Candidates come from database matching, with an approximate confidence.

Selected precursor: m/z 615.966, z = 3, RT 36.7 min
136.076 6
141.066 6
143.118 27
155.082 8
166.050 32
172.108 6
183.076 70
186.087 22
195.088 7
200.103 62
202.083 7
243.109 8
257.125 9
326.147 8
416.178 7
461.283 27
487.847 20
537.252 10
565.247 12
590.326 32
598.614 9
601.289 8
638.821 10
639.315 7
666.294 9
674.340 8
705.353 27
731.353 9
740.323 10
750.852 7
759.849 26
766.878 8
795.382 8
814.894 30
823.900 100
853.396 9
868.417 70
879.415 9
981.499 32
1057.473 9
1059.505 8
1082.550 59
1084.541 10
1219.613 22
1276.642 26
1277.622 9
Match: AQGGANAGHTIYDETGRK
Match confidence: very strong
Theoretical neutral mass: 1844.8765 Da; Matched intensity: 72%; Bond coverage: 13 of 17; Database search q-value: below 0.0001; Species: Chlamydomonas reinhardtii; Neutral mass: 1844.876 Da
Peak identities: {"461.28": "y4", "590.33": "y5 +E", "705.35": "y6 +D", "868.42": "y7 +Y", "981.50": "y8 +I", "1082.55": "y9 +T", "1219.61": "y10 +H", "1276.64": "y11 +G", "638.82": "y11^2", "674.34": "y12^2 +A", "731.35": "y13^2 +N", "766.88": "y14^2 +A", "795.38": "y15^2 +G", "823.90": "y16^2 +G", "200.10": "b2 +AQ", "257.13": "b3 +G", "814.89": "y16-18^2", "879.42": "y17-17^2", "183.08": "b2-17", "172.11": "a2", "186.09": "QG internal", "195.09": "GH internal", "243.11": "QGG internal", "136.08": "Imm-Y"}

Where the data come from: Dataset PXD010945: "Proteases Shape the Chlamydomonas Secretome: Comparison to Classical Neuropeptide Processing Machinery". Organism: Chlamydomonas reinhardtii. The sample: material: soluble secretome of mating gametes; extract: SDS-PAGE gel slice, tryptic digest. Proteins were cut into peptides with trypsin. Spectra from Orbitrap Fusion.